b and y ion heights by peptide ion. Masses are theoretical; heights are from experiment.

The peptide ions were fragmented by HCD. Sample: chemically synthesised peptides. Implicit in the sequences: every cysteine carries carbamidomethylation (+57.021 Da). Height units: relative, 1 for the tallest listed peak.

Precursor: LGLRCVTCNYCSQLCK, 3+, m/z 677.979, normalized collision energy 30
	mz:147.113, i:0.51, ann:y1
	mz:307.143, i:0.68, ann:y2
	mz:420.228, i:0.25, ann:y3
	mz:440.298, i:0.06, ann:b4
	mz:479.710, i:0.06, ann:y7²⁺
	mz:537.763, i:0.33, ann:b9²⁺
	mz:548.286, i:0.11, ann:y4
	mz:600.329, i:0.62, ann:b5
	mz:619.294, i:0.42, ann:b10²⁺
	mz:635.318, i:0.79, ann:y5
	mz:699.397, i:0.28, ann:b6
	mz:795.349, i:1.00, ann:y6
	mz:800.445, i:0.42, ann:b7
	mz:958.412, i:0.46, ann:y7
	mz:959.923, i:0.23, ann:y15²⁺
	mz:1072.455, i:0.23, ann:y8
	mz:1074.518, i:0.36, ann:b9
	mz:1232.486, i:0.09, ann:y9
	mz:1237.582, i:0.09, ann:b10

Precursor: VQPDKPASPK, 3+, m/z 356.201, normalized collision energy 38
	mz:147.113, i:0.39, ann:y1
	mz:228.134, i:0.14, ann:b2
	mz:244.166, i:1.00, ann:y2
	mz:250.147, i:0.03, ann:y5²⁺
	mz:331.198, i:0.41, ann:y3
	mz:402.235, i:0.15, ann:y4
	mz:412.219, i:0.09, ann:b8²⁺
	mz:499.287, i:0.62, ann:y5
	mz:627.382, i:0.15, ann:y6
	mz:742.409, i:0.19, ann:y7

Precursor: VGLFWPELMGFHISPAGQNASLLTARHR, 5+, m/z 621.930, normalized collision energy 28
	mz:157.097, i:0.15, ann:b2
	mz:175.119, i:0.47, ann:y1
	mz:270.181, i:0.26, ann:b3
	mz:320.686, i:0.11, ann:y5²⁺
	mz:417.250, i:0.25, ann:b4
	mz:433.770, i:0.13, ann:y7²⁺
	mz:477.286, i:0.93, ann:y8²⁺
	mz:512.804, i:0.48, ann:y9²⁺
	mz:539.316, i:0.10, ann:y4
	mz:569.826, i:1.00, ann:y10²⁺
	mz:603.329, i:0.53, ann:b5
	mz:633.855, i:0.18, ann:y11²⁺
	mz:659.357, i:0.19, ann:y18³⁺
	mz:662.366, i:0.37, ann:y12²⁺
	mz:678.364, i:0.27, ann:y19³⁺
	mz:697.884, i:0.10, ann:y13²⁺
	mz:700.382, i:0.15, ann:b6
	mz:722.045, i:0.29, ann:y20³⁺
	mz:746.411, i:0.47, ann:y14²⁺
	mz:759.739, i:0.44, ann:y21³⁺
	mz:764.394, i:0.21, ann:b13²⁺
	mz:789.927, i:0.74, ann:y15²⁺
	mz:807.911, i:0.25, ann:b14²⁺
	mz:829.424, i:0.44, ann:b7
	mz:835.104, i:0.41, ann:y23³⁺
	mz:846.469, i:0.31, ann:y16²⁺
	mz:914.998, i:0.15, ann:y17²⁺
	mz:1017.043, i:0.12, ann:y19²⁺
	mz:1130.570, i:0.13, ann:b10